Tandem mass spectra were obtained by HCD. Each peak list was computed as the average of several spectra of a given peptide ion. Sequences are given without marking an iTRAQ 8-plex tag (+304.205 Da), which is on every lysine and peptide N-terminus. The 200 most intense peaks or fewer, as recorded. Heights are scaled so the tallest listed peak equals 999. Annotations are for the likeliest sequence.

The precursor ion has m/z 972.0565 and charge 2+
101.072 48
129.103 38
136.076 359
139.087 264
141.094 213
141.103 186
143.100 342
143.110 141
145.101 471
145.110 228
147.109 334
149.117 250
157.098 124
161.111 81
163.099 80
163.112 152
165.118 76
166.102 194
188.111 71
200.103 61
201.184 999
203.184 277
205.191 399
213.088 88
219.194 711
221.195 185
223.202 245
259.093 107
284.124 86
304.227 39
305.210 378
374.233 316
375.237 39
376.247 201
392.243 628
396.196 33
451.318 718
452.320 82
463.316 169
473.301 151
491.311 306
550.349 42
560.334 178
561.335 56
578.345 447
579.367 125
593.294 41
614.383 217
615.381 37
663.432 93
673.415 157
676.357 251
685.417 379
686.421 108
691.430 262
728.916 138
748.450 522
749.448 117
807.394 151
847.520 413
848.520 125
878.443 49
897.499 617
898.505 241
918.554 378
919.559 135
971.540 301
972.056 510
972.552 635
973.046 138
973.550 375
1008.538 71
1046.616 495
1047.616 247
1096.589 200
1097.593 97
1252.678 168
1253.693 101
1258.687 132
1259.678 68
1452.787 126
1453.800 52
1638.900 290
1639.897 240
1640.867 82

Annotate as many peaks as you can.
mz,ion
101.07,Imm-Q
129.10,int. GV-CO
136.08,Imm-Y
157.10,int. GV
200.10,int. AQ
213.09,int. PD
284.12,int. PDA
305.21,cleaved tag
392.24,b1
451.32,y1
452.32,y1 iso1
463.32,a2
473.30,b2-H2O
491.31,b2
550.35,a3
560.33,b3-H2O
561.34,b3-H2O iso1
578.35,b3
614.38,y2
615.38,y2 iso1
663.43,a4
673.42,b4-H2O
685.42,y3
686.42,y3 iso1
691.43,b4
748.45,b5
749.45,b5 iso1
847.52,b6
848.52,b6 iso1
897.50,y5
898.51,y5 iso1
918.55,b7
919.56,b7 iso1
972.06,precursor++
972.55,precursor++ iso1
973.05,precursor++ iso2
1008.54,y6-NH3
1046.62,b8
1047.62,b8 iso1
1096.59,y7
1097.59,y7 iso1
1252.68,y9
1253.69,y9 iso1
1258.69,b10
1259.68,b10 iso1
1452.79,y11
1453.80,y11 iso1

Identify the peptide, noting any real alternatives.
SVSLGVAQPDAYK (prob. 99%)

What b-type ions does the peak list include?
b1, b2, b3, b4, b5, b6, b7, b8 and b10.

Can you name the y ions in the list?
y1, y2, y3, y5, y7, y9 and y11.